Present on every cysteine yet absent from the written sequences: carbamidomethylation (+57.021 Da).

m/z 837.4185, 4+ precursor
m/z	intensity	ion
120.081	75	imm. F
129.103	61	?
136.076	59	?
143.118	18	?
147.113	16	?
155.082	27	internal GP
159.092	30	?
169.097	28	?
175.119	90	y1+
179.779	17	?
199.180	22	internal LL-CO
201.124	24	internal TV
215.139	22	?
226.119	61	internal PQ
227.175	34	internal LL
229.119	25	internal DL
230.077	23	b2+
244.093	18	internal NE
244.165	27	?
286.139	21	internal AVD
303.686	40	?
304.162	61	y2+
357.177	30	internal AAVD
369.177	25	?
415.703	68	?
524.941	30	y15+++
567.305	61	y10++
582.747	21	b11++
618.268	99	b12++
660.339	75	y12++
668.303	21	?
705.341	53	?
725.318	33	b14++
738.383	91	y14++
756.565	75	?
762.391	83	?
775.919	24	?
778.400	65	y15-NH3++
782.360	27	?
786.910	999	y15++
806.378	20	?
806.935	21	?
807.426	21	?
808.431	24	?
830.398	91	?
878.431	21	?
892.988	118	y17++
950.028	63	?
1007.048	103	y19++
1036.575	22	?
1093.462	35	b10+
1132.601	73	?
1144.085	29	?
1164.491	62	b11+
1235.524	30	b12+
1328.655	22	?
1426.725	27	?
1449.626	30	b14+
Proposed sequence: DNEDGPQHTVAAVDLLVPGVGELFGGGLREER
Probability: 0.90
Mass error: -4.2 ppm
Matched intensity: 68%
Cleavages seen: 13 of 31
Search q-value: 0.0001
From protein: Asparaginyl-tRNA synthetase (NARS2, Q96I59)
Location: 380-411
Measured neutral mass: 3345.645 Da

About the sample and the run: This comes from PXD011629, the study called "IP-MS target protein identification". The enzyme used for digestion was trypsin. Fragmentation type: HCD.